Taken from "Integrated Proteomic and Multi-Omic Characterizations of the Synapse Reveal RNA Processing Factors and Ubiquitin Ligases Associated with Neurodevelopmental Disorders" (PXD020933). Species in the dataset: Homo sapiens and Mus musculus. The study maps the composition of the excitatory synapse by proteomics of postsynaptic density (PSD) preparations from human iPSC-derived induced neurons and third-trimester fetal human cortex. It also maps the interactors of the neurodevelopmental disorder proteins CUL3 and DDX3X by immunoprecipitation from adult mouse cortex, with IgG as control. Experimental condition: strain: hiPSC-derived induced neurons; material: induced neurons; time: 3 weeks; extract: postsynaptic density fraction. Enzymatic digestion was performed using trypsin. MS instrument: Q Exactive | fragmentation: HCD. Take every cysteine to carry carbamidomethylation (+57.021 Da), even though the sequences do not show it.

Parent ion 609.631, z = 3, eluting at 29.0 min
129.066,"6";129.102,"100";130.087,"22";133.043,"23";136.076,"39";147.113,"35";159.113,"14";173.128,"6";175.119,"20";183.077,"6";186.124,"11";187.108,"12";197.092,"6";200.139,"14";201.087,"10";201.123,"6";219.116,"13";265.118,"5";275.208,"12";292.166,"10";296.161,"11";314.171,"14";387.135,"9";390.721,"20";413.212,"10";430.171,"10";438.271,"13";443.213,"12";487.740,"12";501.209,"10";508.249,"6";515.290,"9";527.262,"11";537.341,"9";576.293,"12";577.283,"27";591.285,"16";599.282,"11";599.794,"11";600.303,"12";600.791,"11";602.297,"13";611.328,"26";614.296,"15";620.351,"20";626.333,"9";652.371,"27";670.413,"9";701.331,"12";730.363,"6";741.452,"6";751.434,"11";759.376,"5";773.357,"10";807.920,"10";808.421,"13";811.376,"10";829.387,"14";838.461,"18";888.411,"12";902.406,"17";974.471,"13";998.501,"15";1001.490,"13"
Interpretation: YEHALSQCSVDVYKK
Reliability: 99%
Modifications: only the fixed ones | Monoisotopic mass: 1825.8669 Da | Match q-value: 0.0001 | Measured neutral mass: 1825.871 Da
Explained peaks: 129.102 = y1-H2O+; 136.076 = imm. Y; 147.113 = y1+; 652.371 = y5+; 133.043 = imm. C(cam); 130.087 = y1-NH3+; 838.461 = y7+; 998.501 = y8+; 614.296 = b5+; 314.171 = int VDV; 829.387 = b7+; 438.271 = y3+; 275.208 = y2+; 701.331 = b6+; 751.434 = y6+; 811.376 = b7-H2O+; 501.209 = b4+; 430.171 = b3+; 537.341 = y4+; 265.118 = a2+; 759.376 = y13-NH3++